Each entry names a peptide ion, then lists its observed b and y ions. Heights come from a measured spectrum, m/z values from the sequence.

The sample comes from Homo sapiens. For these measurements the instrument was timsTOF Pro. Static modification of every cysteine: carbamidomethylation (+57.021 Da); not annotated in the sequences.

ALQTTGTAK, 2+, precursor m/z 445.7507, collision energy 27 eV
477.267 100 y5
578.314 92 y6
673.352 89 b7
706.373 72 y7
819.457 97 y8

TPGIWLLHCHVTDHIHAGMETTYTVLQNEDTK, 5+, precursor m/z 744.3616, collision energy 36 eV
363.187 53 y3
369.213 53 b4
555.293 32 b5
606.273 66 y5
734.332 74 y6
834.409 85 b14(2+)
847.416 88 y7
900.920 82 y16(2+)
946.484 51 y8
969.449 49 y17(2+)
1023.510 49 b18(2+)
1025.991 100 y18(2+)
1047.532 67 y9
1204.075 46 b21(2+)

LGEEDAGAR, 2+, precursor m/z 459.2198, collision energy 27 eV
246.156 4 y2
300.155 32 b3
303.178 36 y3
374.215 24 y4
489.242 48 y5
618.284 57 y6
747.327 35 y7
804.348 100 y8

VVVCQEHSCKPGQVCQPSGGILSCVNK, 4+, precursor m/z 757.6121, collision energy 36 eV
458.243 37 b4
517.769 63 y10(2+)
520.255 33 y4
566.295 47 y11(2+)
607.287 47 y5
630.324 39 y12(2+)
715.344 20 b6
720.371 57 y6
755.350 56 b13(2+)
833.455 26 y7
852.403 21 b7
884.900 58 b15(2+)
890.476 27 y8
900.940 44 y17(2+)
939.435 33 b8
947.498 100 y9
948.929 10 b16(2+)
1034.530 33 y10
1040.972 35 b18(2+)
1097.993 31 b20(2+)
1099.466 22 b9
1131.583 30 y11
1154.535 28 b21(2+)
1157.048 25 y21(2+)
1227.561 9 b10